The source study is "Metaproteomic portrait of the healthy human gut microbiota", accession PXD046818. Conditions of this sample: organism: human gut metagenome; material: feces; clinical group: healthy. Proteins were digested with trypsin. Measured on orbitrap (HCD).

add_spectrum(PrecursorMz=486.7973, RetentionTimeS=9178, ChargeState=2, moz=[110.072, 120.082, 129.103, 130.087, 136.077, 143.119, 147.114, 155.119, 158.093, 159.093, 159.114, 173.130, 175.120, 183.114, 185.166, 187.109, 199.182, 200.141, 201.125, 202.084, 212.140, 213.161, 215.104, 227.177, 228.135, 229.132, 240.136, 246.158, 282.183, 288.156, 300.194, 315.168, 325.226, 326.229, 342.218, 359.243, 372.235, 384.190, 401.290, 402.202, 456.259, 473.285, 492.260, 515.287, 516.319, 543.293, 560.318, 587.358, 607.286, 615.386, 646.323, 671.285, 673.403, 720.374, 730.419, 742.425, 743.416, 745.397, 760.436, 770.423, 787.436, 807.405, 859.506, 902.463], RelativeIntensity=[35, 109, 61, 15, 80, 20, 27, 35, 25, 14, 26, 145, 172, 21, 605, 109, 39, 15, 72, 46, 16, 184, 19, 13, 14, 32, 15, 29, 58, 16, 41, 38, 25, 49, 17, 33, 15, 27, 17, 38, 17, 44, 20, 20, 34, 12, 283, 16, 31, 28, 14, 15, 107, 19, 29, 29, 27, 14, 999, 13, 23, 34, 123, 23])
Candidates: {"LVSISNIAR": 0.99}
Chemical formula: C42H77N13O13; Monoisotopic mass: 971.5764 Da; Bond coverage: 8 of 8; Precursor neutral mass: 971.580 Da; Order not shown by the fragments: none
Ion assignments:
m/z 175.120: y1
m/z 246.158: y2
m/z 359.243: y3
m/z 473.285: y4
m/z 560.318: y5
m/z 673.403: y6
m/z 760.436: y7
m/z 859.506: y8
m/z 213.161: b2
m/z 300.194: b3
m/z 158.093: y1-NH3
m/z 229.132: y2-NH3
m/z 342.218: y3-NH3
m/z 456.259: y4-NH3
m/z 543.293: y5-NH3
m/z 742.425: y7-H2O
m/z 743.416: y7-NH3
m/z 282.183: b3-H2O
m/z 185.166: a2
m/z 159.114: int(VS-CO)
m/z 173.130: int(SI-CO)
m/z 183.114: int(SI-H2O)
m/z 187.109: int(VS)
m/z 200.141: int(NI-CO)
m/z 201.125: int(SI)
m/z 202.084: int(SN)
m/z 228.135: int(NI)
m/z 288.156: int(SIS)
m/z 315.168: int(ISN)
m/z 402.202: int(SISN)